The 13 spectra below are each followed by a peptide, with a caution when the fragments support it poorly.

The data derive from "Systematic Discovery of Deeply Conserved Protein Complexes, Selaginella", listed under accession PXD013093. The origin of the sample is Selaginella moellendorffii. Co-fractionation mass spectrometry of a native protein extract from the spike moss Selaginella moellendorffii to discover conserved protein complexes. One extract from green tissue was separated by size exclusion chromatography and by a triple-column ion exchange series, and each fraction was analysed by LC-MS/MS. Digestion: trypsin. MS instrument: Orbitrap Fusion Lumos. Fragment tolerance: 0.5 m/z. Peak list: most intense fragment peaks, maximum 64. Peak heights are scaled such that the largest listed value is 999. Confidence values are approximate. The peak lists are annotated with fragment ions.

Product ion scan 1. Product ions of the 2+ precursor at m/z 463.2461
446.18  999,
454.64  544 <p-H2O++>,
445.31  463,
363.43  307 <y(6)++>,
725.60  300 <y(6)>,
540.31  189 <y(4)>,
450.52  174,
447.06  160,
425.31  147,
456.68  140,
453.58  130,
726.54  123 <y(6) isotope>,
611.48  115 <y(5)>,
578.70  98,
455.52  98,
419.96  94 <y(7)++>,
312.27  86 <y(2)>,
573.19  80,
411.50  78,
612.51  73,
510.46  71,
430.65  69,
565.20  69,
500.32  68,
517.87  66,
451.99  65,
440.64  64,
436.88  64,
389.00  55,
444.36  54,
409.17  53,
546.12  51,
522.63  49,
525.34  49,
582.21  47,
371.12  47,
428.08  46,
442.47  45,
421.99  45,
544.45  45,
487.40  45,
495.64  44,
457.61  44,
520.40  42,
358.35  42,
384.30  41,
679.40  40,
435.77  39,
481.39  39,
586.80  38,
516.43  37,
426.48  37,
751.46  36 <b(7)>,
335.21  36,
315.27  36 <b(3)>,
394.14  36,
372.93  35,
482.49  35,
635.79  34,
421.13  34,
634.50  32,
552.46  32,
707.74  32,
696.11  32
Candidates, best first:
- SLNAEVHR	fairly high, 90%
Modified residues: none
Cleavages seen: 6 of 7

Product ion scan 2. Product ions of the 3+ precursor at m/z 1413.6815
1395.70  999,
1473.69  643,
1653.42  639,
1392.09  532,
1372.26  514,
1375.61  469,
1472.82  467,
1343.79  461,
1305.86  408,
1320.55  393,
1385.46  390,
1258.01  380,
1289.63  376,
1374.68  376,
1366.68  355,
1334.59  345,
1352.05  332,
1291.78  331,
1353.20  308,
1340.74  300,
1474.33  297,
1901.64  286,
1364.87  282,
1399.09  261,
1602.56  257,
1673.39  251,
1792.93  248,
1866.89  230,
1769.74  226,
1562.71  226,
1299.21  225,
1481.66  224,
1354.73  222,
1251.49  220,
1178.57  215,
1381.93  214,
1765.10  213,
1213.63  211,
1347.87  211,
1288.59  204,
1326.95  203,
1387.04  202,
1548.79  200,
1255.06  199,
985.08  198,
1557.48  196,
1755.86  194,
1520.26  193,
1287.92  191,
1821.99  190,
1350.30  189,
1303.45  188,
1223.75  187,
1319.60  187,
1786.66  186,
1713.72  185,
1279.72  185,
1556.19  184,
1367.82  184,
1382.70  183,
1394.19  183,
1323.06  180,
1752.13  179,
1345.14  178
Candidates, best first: none found

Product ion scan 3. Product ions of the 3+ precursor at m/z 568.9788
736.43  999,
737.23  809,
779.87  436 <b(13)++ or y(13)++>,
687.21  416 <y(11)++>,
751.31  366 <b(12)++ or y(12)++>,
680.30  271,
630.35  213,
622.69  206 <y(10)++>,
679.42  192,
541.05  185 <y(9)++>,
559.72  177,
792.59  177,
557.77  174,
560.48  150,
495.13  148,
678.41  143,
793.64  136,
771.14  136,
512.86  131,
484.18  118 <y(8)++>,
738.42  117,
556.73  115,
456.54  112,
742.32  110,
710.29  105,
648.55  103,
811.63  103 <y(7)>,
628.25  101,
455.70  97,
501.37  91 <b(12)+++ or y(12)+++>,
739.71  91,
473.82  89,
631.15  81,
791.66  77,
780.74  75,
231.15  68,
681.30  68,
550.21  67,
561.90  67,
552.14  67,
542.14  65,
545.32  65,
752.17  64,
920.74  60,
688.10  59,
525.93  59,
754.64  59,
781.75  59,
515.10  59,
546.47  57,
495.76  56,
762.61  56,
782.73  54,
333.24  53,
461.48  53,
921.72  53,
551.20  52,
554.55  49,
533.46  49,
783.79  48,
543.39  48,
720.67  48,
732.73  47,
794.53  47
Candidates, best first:
- FGQEYIRPLLHFGK	medium, 75%

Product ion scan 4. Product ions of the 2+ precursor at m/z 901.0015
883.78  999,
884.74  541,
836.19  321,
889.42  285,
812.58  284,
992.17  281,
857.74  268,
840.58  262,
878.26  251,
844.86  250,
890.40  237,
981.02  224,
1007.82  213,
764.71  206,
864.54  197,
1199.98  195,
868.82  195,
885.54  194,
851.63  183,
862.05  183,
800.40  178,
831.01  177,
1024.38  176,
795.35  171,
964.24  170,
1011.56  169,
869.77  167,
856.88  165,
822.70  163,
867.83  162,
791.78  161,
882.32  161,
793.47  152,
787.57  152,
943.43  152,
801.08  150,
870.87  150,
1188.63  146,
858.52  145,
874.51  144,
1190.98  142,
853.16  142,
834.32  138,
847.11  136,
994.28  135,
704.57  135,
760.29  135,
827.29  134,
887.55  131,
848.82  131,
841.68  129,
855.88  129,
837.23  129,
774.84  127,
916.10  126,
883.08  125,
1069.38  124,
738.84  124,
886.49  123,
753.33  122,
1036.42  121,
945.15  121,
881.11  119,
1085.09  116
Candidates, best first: no confident match

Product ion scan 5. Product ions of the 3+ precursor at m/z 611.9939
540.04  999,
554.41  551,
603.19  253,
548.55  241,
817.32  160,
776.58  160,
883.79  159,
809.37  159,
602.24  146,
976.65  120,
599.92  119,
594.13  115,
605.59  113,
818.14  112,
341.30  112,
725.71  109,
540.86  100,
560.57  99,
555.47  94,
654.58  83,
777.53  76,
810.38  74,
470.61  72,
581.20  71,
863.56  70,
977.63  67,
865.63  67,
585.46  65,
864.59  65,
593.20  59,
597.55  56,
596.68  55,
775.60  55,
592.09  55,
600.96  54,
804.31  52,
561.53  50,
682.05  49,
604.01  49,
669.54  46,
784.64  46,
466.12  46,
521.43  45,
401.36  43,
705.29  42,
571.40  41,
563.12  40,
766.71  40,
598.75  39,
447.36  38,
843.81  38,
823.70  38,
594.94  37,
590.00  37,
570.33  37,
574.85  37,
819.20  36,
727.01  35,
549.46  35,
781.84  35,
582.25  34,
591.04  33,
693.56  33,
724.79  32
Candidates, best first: no confident match

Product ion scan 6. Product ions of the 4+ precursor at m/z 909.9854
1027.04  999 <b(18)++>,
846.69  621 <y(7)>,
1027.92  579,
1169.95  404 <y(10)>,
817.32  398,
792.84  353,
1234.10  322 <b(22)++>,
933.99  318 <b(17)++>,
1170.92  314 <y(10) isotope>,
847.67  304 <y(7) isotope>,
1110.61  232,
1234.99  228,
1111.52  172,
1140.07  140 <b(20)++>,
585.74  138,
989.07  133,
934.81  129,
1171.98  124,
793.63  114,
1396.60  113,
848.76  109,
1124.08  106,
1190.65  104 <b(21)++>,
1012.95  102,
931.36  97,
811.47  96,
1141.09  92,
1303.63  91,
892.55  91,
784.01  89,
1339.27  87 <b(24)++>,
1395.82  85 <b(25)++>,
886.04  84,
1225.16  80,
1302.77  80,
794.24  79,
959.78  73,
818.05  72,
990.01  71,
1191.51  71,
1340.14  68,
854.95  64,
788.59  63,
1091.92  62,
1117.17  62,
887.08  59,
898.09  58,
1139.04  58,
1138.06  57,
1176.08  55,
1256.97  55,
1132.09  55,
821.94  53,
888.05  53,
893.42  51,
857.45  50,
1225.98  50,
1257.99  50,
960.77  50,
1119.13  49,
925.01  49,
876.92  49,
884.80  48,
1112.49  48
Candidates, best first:
- GKPVPESVIIVQYIDEVWPETSPLLPQDAFLR isolated at M+1	medium, 75%
- GKSILESAIIVHYIDEVWPETSPLLPQDAFLR	very low, 15%
The fragments do not clearly separate these candidates.

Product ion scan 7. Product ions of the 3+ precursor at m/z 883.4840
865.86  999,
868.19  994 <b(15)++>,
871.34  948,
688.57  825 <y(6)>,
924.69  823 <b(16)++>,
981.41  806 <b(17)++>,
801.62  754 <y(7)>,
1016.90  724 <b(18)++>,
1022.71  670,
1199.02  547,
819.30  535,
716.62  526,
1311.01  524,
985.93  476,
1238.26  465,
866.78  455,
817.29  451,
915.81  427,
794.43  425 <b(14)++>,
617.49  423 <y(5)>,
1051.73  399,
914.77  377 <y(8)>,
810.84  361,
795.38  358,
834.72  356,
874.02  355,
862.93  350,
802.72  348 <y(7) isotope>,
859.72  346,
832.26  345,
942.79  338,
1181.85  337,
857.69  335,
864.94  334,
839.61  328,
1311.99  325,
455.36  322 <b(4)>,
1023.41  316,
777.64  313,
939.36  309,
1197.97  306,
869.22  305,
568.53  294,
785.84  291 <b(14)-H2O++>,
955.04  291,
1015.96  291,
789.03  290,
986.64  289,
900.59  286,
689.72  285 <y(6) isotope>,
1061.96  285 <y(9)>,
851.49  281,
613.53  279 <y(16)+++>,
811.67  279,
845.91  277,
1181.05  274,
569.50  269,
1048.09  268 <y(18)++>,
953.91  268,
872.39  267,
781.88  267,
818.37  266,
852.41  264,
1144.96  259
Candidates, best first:
- LLDLVQEHTPLQEAFLLADDVLR	fairly high, 90%
Modified residues: none
Cleavages seen: 8 of 22

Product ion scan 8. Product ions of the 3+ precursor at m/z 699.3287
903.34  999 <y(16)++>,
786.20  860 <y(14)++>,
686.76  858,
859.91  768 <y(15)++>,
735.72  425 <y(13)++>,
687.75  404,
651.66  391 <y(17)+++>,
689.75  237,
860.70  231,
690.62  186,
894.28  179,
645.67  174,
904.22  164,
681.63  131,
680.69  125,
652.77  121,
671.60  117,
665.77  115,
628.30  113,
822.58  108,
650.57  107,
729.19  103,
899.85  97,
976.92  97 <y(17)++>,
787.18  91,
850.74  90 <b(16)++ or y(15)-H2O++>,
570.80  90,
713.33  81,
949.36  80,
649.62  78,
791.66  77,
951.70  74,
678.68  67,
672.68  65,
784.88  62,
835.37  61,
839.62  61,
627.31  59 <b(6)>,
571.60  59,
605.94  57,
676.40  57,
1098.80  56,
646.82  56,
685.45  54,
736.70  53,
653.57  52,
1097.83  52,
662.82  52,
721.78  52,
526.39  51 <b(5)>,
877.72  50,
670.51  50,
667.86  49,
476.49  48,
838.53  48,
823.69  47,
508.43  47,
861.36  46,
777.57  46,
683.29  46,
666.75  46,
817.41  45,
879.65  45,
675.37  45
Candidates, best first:
- SGFSFTGDTFIHEDGTHLK	low, 45%

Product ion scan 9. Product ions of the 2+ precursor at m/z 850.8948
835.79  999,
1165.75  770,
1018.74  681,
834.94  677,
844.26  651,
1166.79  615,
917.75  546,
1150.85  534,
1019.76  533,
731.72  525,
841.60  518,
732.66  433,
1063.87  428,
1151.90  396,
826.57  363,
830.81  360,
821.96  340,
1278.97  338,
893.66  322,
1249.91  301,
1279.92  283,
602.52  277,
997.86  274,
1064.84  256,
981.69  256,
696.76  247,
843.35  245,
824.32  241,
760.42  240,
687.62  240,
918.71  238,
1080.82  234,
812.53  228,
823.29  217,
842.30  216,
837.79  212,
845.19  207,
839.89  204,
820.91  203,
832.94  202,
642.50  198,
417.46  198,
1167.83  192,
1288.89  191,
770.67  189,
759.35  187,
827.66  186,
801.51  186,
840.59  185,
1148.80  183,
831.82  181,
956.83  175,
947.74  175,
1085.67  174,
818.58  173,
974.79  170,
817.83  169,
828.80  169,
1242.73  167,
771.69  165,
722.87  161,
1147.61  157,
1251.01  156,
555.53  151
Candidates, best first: no peptide assigned

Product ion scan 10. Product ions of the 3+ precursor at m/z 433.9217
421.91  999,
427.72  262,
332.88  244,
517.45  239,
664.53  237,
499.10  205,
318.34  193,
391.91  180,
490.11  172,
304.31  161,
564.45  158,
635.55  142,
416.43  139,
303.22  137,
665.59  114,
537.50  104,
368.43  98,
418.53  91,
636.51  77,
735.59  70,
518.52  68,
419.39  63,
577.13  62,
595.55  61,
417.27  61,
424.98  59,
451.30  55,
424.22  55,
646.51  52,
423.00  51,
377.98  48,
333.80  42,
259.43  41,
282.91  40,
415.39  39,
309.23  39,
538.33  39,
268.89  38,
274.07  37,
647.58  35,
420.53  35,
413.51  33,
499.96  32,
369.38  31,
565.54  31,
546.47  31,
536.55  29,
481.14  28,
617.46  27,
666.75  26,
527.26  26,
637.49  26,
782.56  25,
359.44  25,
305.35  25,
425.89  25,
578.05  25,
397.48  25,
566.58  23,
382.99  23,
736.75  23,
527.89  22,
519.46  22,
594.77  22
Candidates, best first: not identified

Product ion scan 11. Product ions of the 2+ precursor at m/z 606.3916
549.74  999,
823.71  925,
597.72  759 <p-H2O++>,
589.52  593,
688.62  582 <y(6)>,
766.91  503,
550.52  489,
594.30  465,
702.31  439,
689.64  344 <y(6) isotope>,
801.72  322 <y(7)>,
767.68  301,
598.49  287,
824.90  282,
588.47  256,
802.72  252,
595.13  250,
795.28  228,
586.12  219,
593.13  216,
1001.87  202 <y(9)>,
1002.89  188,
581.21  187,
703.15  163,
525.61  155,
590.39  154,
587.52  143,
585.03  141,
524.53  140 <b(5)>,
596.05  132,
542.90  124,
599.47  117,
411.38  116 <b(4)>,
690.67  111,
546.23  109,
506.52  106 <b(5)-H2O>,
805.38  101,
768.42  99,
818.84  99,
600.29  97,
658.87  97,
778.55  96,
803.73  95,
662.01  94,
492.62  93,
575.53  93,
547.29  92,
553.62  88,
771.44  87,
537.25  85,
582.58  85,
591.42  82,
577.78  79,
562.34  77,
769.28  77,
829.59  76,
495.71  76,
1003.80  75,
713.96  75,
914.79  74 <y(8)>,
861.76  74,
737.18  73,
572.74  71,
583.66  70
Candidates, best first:
- LPSLLPAFILK	medium, 75%

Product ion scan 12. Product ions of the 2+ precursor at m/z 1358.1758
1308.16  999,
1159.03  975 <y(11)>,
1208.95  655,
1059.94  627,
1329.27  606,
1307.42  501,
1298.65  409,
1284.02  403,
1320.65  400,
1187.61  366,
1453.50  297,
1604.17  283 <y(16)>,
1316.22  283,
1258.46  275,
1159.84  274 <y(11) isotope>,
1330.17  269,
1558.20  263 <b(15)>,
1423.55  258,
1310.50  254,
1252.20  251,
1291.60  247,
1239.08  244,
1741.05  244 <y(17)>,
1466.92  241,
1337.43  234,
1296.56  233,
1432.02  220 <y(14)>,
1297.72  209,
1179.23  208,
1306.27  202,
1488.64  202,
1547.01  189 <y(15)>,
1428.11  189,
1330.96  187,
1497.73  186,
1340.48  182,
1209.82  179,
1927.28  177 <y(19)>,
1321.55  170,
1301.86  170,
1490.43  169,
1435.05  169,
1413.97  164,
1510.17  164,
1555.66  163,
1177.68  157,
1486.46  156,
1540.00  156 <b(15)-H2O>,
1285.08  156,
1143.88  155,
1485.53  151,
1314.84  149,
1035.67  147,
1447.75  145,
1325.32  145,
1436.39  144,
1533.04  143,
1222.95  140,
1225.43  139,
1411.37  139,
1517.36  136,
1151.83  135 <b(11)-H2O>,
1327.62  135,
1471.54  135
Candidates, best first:
- DVQAYVLGEHGDSSVPVWSTVSVAGR	low, 40%

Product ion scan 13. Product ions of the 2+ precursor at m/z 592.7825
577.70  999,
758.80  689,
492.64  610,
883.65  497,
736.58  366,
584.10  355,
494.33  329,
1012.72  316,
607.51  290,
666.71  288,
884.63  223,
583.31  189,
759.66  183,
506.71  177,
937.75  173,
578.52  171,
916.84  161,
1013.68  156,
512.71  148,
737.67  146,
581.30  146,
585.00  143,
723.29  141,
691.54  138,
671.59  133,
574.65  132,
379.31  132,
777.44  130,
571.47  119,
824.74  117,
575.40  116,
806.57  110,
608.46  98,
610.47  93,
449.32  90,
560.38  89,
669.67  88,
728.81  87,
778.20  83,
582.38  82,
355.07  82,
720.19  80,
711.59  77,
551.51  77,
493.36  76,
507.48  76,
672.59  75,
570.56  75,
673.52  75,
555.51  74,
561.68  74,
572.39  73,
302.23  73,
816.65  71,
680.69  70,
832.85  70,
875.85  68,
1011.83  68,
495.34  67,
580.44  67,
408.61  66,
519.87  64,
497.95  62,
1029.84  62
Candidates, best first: none found